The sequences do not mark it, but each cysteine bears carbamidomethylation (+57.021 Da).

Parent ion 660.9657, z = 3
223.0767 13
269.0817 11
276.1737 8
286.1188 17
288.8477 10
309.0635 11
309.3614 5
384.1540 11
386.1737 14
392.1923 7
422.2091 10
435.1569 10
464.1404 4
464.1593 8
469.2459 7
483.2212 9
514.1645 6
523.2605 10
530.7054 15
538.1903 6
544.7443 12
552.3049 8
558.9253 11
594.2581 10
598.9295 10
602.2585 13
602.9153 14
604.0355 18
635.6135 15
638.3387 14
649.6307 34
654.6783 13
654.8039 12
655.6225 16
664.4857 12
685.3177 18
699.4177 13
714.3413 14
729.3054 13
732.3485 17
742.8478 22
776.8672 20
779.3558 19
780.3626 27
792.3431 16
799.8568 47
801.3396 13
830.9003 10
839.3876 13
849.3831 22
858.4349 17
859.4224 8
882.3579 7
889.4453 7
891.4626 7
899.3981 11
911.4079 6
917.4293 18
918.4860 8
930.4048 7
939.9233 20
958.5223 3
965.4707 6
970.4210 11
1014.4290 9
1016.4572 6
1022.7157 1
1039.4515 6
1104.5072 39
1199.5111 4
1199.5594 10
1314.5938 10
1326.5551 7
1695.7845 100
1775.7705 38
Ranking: no reliable match

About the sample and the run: Derived from Mus musculus. Proteins were cut into peptides with trypsin. Data were collected on timsTOF Pro. Peaks come from MaxQuant's processed lists, in which most multiply charged fragments are given as 1+.